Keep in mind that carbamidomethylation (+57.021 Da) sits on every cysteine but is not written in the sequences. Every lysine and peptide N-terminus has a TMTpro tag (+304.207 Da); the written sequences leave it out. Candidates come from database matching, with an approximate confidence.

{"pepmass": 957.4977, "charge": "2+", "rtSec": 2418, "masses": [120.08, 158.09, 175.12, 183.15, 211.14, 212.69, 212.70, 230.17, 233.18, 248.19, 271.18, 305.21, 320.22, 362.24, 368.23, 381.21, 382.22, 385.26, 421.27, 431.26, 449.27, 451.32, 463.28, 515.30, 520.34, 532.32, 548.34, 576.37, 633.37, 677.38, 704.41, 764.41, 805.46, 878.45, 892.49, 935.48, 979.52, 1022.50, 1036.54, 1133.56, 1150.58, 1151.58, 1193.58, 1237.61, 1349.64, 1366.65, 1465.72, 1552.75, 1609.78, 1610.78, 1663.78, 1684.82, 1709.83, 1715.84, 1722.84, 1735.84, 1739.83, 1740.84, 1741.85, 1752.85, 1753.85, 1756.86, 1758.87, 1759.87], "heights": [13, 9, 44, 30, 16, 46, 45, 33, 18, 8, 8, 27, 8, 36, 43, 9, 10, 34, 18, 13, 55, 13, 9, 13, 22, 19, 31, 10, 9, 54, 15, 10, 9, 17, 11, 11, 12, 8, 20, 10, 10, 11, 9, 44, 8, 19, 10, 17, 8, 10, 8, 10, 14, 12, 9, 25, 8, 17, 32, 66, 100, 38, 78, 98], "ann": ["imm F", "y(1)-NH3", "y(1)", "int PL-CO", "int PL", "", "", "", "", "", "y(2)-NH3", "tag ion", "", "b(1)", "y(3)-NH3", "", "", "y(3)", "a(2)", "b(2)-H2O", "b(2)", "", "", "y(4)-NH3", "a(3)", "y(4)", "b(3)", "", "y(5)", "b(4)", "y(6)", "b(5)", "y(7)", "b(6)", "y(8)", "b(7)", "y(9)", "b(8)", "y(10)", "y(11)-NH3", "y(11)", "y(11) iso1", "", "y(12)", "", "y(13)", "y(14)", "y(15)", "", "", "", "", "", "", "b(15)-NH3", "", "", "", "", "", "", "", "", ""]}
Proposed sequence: GSVESNGSSTATFPLR
Confidence: high, 99%
PTMs: only the fixed ones
Formula: C75[13C]7H133N21[15N]2O29
Calculated monoisotopic mass: 1912.9815 Da
Precursor error: -0.3 ppm
Share of listed intensity explained: 50%
Bonds covered: 14 of 15
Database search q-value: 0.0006
Observed mass: 1912.981 Da

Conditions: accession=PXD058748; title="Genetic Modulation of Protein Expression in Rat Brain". Derived from Rattus norvegicus. Conditions of this sample: material: whole brain. Digestion protease: trypsin. MS/MS on Orbitrap Fusion, fragmentation by HCD.